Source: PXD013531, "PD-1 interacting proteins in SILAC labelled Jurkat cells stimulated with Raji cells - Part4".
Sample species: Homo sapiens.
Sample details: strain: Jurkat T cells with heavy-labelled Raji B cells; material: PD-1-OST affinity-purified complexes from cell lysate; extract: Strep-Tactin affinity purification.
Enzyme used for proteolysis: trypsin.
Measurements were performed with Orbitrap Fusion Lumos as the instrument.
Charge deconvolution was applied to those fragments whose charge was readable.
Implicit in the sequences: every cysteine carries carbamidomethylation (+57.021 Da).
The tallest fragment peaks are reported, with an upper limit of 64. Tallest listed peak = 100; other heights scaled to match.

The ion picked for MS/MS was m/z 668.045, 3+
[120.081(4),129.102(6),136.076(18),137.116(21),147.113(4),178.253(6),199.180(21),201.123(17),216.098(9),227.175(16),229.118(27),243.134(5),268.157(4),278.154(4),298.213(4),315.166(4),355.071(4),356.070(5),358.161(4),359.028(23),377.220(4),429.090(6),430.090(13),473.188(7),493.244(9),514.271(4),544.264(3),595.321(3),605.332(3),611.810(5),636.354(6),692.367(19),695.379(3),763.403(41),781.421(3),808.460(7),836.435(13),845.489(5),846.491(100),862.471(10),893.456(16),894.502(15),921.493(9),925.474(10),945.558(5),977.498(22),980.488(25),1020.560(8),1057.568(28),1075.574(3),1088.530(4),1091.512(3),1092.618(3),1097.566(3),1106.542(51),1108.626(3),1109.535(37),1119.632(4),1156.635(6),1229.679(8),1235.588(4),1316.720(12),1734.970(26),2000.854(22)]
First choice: MK[+8.0142]PLM[+15.9949]GVIYVPLTDK[+8.0142]EK[+8.0142], probability 0.85; alternatively none of these, probability 0.15
Elemental formula: C72[13C]18H152N14[15N]6O25S2; Protein: Protein-L-isoaspartate(D-aspartate) O-methyltransferase (PCMT1, P22061); Order taken from the database: M1-K2, P3-V7, P11-L12, T13-K17
Ions assigned:
846.491 → y(7)
763.403 → b(7)-H2O
1057.568 → b(9)
1734.970 → y(15)
137.116 → y(1)-H2O
692.367 → int PLTDK[+8.0142]E
136.076 → imm. Y
894.502 → b(8)
636.354 → y(5)
1156.635 → b(10)
945.558 → y(8)
514.271 → int PLM[+15.9949]GV
268.157 → b(2)
1108.626 → y(9)
781.421 → b(7)